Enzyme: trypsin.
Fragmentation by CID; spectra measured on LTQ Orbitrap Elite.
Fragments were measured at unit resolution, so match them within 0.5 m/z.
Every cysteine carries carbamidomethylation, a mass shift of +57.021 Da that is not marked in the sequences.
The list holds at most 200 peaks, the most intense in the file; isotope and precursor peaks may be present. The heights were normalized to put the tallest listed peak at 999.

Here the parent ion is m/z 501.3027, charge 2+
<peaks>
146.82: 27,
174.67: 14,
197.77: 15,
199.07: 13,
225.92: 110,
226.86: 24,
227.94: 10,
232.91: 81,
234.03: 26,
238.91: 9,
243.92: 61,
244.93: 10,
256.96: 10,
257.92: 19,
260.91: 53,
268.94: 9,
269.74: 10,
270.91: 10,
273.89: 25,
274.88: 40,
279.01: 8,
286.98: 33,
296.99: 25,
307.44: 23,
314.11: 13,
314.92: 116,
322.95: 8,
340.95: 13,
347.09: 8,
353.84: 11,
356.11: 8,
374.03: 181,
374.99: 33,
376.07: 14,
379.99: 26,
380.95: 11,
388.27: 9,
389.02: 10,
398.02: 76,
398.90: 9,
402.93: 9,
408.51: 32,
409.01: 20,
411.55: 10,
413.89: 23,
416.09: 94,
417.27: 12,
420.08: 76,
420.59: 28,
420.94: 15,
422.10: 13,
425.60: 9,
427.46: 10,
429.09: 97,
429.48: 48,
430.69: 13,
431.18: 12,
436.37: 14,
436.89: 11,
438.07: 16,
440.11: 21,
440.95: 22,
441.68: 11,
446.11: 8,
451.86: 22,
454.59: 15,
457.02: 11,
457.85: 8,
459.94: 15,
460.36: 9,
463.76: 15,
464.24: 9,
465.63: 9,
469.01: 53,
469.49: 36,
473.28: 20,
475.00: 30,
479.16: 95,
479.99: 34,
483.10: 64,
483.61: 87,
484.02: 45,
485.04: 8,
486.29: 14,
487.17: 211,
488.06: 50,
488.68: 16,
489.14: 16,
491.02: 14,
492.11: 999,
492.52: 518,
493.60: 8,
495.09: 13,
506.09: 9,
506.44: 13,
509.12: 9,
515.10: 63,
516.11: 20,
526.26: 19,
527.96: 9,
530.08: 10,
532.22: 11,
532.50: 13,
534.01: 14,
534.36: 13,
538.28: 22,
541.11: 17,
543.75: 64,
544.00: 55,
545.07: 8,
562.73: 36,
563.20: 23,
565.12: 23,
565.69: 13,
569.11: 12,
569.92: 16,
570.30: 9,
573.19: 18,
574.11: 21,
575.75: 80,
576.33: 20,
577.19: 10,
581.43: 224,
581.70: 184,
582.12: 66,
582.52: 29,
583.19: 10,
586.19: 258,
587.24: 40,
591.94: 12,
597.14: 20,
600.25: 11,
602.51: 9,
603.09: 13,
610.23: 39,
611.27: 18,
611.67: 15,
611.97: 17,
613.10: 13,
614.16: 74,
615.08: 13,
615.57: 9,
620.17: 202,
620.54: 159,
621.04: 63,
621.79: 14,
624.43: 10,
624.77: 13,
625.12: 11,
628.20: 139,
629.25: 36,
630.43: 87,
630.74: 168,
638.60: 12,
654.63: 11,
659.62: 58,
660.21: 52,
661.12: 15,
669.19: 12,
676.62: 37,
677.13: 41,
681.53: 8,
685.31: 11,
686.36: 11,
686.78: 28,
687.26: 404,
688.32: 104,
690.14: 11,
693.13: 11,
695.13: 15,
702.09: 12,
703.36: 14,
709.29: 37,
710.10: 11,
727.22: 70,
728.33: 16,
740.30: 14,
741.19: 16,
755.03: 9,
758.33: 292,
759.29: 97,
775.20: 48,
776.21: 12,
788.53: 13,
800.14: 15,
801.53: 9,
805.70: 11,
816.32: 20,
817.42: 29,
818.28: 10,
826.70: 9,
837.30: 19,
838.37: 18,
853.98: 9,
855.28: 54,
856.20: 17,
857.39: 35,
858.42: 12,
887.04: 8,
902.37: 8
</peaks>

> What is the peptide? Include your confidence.
GSVATVLVQK (0.99)

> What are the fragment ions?
  225.92 b3-H2O
  243.92 b3
  286.98 a4
  296.99 b4-H2O
  314.92 b4
  374.03 y3
  374.99 y3 M+1
  398.02 b5-H2O
  398.90 b5-H2O M+1
  416.09 b5
  417.27 b5 M+1
  429.09 y8++
  487.17 y4
  488.06 y4 M+1
  492.11 precursor-H2O++
  515.10 b6
  516.11 b6 M+1
  586.19 y5
  587.24 y5 M+1
  610.23 b7-H2O
  611.27 b7-H2O M+1
  628.20 b7
  629.25 b7 M+1
  687.26 y6
  688.32 y6 M+1
  709.29 b8-H2O
  710.10 b8-H2O M+1
  727.22 b8
  728.33 b8 M+1
  758.33 y7
  759.29 y7 M+1
  855.28 b9
  856.20 b9 M+1
  857.39 y8
  858.42 y8 M+1

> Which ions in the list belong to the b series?
b3, b4, b5, b6, b7, b8 and b9.

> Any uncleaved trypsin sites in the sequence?
Zero missed sites.